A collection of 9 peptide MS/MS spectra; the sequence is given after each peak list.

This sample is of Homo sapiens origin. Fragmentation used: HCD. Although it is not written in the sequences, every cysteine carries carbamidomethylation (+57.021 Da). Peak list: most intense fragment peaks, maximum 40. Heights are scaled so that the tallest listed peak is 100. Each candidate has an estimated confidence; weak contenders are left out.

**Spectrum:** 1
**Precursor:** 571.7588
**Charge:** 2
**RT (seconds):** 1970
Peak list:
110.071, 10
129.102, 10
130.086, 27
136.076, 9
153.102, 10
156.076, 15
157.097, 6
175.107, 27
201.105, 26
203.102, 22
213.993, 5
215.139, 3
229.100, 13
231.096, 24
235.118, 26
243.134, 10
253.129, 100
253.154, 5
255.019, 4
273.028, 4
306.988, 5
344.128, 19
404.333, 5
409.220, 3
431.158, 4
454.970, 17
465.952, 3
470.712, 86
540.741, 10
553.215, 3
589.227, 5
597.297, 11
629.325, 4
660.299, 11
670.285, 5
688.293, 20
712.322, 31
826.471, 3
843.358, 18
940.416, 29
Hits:
1. TTPMDSTGVPH (prob. 99%)
Fragment annotation:
253.129 y2
470.712 y9 2+
712.322 y7
940.416 y9
175.107 a2
235.118 y2-H2O
201.105 int PM-CO
203.102 b2
344.128 int PMD
843.358 y8
156.076 y1
229.100 int PM
597.297 y6
129.102 int GV-CO
110.071 immonium H
157.097 int GV
589.227 int PMDSTG
431.158 int PMDS
409.220 y4

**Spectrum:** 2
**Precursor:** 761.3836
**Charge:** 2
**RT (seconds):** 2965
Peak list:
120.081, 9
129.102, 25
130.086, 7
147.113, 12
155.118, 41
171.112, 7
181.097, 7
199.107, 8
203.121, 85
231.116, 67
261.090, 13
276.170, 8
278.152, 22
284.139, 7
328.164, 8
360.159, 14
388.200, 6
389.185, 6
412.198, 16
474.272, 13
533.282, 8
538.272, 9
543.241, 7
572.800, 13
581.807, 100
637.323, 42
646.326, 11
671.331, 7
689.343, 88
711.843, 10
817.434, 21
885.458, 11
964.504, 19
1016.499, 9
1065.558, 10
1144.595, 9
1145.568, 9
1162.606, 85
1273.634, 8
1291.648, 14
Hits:
1. VMEPTFKPWQMK (prob. 99%)
Fragment annotation:
581.807 y9 2+
689.343 y5
1162.606 y9
203.121 a2
231.116 b2
637.323 y10-H2O 2+
129.102 y1-H2O
278.152 y2
817.434 y6
964.504 y7
412.198 int PWQ
1291.648 y10
360.159 b3
474.272 int PTFK
261.090 int ME
572.800 y9-H2O 2+
147.113 y1
646.326 y10 2+
711.843 y11 2+
1065.558 y8
1144.595 y9-H2O
120.081 immonium F
533.282 y8 2+
1273.634 y10-H2O
199.107 int PT
276.170 int FK
181.097 int PT-H2O
130.086 y1-NH3
284.139 int PW
543.241 int PWQM
171.112 int PT-CO
388.200 y3-H2O
389.185 y3-NH3

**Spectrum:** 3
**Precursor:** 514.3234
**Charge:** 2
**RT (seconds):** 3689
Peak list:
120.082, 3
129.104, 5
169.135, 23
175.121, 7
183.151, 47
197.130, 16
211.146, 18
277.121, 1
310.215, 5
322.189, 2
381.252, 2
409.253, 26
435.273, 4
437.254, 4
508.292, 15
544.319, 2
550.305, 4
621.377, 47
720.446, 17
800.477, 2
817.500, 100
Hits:
1. PLPVLAYVR (prob. 99%)
Fragment annotation:
817.500 y7
183.151 a2
621.377 y5
409.253 y7 2+
169.135 int PV-CO
211.146 b2
720.446 y6
197.130 int PV
508.292 y4
175.121 y1
310.215 int LPV
437.254 y3
800.477 y7-NH3
544.319 int PVLAY
381.252 int PVLA

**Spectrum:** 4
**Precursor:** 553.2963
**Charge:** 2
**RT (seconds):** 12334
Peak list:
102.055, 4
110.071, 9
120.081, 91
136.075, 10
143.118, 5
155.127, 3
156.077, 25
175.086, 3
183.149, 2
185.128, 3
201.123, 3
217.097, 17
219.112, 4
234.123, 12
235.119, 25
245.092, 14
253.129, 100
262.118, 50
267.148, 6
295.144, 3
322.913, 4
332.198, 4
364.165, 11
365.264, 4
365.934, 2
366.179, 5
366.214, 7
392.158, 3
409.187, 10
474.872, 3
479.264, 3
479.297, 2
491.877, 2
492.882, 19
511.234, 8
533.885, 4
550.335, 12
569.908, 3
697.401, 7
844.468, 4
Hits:
1. FNFFALLPH (prob. 99%)
Fragment annotation:
253.129 y2
120.081 immonium F
262.118 b2
156.077 y1
235.119 y2-H2O
245.092 b2-NH3
550.335 y5
234.123 a2
409.187 b3
110.071 immonium H
366.214 y3
697.401 y6
267.148 int FF-CO
366.179 int FFA
332.198 int FAL
844.468 y7
219.112 int FA
295.144 int FF
392.158 b3-NH3
185.128 int AL
479.264 int FFAL
479.297 y4

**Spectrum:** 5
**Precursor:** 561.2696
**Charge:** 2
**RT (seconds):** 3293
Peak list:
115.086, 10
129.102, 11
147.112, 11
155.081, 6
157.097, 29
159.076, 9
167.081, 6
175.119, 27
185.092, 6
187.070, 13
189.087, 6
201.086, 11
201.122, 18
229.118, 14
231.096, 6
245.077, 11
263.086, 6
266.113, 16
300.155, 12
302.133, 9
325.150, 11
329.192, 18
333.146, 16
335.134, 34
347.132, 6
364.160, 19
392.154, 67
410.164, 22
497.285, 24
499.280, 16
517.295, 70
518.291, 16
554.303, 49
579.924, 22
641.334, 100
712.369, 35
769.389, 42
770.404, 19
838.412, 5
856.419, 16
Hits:
1. [Gln->pyro-Glu]-QGPSGASGPAGPR (prob. 99%)
Fragment annotation:
641.334 y7
392.154 b5-H2O
554.303 y6
769.389 y9
712.369 y8
335.134 b4-H2O
157.097 int PS-CO
175.119 y1
497.285 y5
410.164 b5
329.192 y3
856.419 y10
266.113 b3
159.076 int AS
155.081 int GP
167.081 int PS-H2O
185.092 int PS
838.412 y10-H2O

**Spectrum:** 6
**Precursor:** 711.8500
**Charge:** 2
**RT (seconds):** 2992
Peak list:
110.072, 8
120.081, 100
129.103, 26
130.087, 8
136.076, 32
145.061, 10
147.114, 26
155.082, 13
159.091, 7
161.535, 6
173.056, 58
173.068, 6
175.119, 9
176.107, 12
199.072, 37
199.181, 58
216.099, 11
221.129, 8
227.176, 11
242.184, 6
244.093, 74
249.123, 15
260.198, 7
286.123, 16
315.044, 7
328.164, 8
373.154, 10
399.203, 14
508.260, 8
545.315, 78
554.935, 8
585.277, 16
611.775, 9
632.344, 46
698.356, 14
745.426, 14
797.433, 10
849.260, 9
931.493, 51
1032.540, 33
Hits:
1. N[Deamidated]GAFTGEISPGMIK (prob. 99%)
Fragment annotation:
120.081 immonium F
545.315 y5
244.093 b3
173.056 b2
931.493 y9
632.344 y6
1032.540 y10
147.114 y1
129.103 y1-H2O
286.123 int PGM
249.123 int FT
745.426 y7
399.203 int PGMI
155.082 int PG
216.099 a3
145.061 a2
373.154 b4-H2O
221.129 int FT-CO
130.087 y1-NH3
508.260 y10-NH3 2+
260.198 y2

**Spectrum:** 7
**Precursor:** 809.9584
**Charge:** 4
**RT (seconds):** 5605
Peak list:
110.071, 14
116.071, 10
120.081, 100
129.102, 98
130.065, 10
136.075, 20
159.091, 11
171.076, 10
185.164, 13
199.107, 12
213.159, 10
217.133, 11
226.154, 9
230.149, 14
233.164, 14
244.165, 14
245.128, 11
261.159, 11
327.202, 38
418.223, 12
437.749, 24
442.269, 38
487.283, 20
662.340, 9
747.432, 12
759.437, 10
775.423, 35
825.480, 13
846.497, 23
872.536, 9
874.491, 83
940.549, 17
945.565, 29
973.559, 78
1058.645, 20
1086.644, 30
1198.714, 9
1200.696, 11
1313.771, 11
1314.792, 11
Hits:
1. FNRPFLVVIFSTSTQSVLFLGKVVDPTKP (prob. 90%)
Fragment annotation:
120.081 immonium F
874.491 b7
973.559 b8
442.269 y4
327.202 y3-H2O
775.423 b6
1086.644 b9
945.565 a8
437.749 b7 2+
846.497 a7
487.283 b8 2+
1058.645 a9
940.549 y9
244.165 y2
233.164 int FL-CO
230.149 int TK
185.164 int LV-CO
199.107 int PT
747.432 a6
418.223 b3
217.133 int PF-CO
1313.771 y12
245.128 int PF
1200.696 y11
261.159 int FL
213.159 int LV
116.071 y1
226.154 y2-H2O
662.340 b5

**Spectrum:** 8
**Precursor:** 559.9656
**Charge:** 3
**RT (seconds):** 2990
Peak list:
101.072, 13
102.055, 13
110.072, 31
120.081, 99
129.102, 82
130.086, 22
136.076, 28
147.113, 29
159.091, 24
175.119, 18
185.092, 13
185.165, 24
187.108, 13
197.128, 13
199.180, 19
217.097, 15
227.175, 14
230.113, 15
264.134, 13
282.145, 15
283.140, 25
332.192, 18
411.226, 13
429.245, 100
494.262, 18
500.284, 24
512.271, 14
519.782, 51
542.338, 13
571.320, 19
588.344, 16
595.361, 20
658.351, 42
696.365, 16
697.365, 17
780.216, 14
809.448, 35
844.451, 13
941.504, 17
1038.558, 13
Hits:
1. [Gln->pyro-Glu]-QSVLTQPPSVSAAPGQK (prob. 99%)
Fragment annotation:
429.245 y4
129.102 y1-H2O
519.782 y11 2+
658.351 y7
147.113 y1
283.140 int PGQ
500.284 y5
130.086 y1-NH3
571.320 y6
332.192 y3
494.262 b5-H2O
941.504 y10
282.145 int PPS
230.113 int SAA
512.271 b5
101.072 immonium Q
844.451 y9
411.226 b4
1038.558 y11
264.134 int PPS-H2O

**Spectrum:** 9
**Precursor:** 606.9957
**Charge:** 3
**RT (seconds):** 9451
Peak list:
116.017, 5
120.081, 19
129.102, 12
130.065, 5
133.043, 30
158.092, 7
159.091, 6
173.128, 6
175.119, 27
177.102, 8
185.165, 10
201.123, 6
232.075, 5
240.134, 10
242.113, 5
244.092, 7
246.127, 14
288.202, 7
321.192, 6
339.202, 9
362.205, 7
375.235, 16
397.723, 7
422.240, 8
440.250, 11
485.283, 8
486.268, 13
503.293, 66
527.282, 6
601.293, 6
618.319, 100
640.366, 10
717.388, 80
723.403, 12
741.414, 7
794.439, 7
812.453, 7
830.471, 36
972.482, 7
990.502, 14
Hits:
1. QKVTSLTACLVDQSLR (prob. 99%)
Fragment annotation:
618.319 y5
717.388 y6
503.293 y4
830.471 y7
133.043 immonium C(cam)
175.119 y1
120.081 b2-H2O 2+
375.235 y3
990.502 y8
486.268 y4-NH3
440.250 b4-NH3
240.134 b2-NH3
640.366 b6-NH3
339.202 b3-NH3
485.283 y4-H2O
812.453 b8-NH3
288.202 y2
972.482 b9-NH3
244.092 int DQ
158.092 y1-NH3
741.414 b7-NH3
601.293 y5-NH3
527.282 b5-NH3
173.128 int VT-CO
201.123 int VT
232.075 int AC